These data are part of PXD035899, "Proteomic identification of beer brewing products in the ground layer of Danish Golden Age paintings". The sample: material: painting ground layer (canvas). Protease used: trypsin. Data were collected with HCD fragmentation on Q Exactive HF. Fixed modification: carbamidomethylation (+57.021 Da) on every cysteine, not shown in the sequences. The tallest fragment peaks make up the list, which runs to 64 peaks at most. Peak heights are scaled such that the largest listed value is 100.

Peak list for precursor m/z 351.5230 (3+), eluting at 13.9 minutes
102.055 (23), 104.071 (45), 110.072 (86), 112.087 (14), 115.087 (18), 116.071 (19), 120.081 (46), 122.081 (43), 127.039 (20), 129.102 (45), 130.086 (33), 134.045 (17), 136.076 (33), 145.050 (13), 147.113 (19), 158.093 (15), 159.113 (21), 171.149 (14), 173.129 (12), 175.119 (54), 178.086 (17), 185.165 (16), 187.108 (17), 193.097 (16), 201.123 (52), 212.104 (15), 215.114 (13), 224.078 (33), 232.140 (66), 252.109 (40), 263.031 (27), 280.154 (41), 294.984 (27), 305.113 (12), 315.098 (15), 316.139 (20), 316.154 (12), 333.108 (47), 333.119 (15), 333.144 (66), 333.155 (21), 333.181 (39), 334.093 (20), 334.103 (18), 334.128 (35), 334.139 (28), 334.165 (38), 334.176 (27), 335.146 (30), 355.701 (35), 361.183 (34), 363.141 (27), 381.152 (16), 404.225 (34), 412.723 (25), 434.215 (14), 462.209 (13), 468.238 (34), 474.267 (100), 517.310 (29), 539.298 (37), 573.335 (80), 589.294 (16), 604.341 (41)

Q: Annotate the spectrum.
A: y1 at 175.119 | y2 at 232.140 | y3 at 361.183 | y4 at 474.267 | y5 at 573.335 | y6^2 at 355.701 | y8^2 at 412.723 | y1-17 at 158.093 | y2-17 at 215.114 | y9-18^2 at 468.238 | b5-18 at 462.209 | a2 at 201.123 | internal GGH at 252.109 | internal EGGH at 381.152 | imm(E) at 102.055 | imm(H) at 110.072 | imm(R-17) at 112.087

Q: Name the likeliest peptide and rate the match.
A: VEGGHVLEGR, 0.99